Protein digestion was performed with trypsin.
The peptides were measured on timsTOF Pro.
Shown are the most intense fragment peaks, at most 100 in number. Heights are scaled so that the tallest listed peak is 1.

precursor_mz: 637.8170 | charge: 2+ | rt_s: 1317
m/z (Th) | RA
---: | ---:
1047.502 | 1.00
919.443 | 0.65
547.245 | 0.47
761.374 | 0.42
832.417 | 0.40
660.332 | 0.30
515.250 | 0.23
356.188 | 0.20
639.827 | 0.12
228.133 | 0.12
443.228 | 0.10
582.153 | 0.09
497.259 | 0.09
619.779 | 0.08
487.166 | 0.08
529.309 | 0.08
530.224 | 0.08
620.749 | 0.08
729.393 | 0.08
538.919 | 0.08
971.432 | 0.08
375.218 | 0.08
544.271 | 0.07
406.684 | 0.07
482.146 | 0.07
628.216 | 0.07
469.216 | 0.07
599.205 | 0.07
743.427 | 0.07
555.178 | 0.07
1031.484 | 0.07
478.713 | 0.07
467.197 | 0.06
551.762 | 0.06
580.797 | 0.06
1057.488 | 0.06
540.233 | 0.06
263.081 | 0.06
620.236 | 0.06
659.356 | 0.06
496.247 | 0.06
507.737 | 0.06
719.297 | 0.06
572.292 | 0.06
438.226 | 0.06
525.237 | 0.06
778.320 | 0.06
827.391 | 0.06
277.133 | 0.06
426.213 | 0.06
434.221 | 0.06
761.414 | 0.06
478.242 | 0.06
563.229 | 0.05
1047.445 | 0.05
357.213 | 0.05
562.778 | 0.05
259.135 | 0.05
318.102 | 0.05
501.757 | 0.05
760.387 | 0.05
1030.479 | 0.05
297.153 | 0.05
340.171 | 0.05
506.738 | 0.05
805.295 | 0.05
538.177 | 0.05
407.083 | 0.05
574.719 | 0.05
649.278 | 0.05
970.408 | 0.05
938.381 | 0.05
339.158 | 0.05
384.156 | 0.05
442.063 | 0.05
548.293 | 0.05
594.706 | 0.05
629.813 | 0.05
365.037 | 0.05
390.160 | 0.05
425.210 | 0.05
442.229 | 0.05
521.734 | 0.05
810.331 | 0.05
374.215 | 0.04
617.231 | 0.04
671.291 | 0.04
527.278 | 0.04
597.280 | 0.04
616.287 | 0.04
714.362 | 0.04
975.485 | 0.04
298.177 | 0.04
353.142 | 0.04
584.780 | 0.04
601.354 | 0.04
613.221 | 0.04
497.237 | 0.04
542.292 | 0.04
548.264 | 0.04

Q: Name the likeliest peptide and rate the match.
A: NIQSATLDAQ[Deamidated]GR
Confidence in the match: 95%

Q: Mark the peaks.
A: {"1047.50": "y10", "919.44": "y9", "547.25": "y5", "761.37": "y7", "832.42": "y8", "660.33": "y6", "515.25": "y10-H2O++", "356.19": "b3", "228.13": "b2", "443.23": "b4", "530.22": "y5-NH3", "580.80": "y11++", "496.25": "b5-H2O", "1030.48": "y10-NH3", "425.21": "b4-H2O", "497.24": "b5-NH3"}

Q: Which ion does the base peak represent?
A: m/z 1047.502 = y10; the last 10 residues (QSATLDAQGR), charge 1+.

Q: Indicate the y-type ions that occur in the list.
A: y5, y6, y7, y8, y9, y10 and y11.

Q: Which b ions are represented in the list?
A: b2, b3 and b4.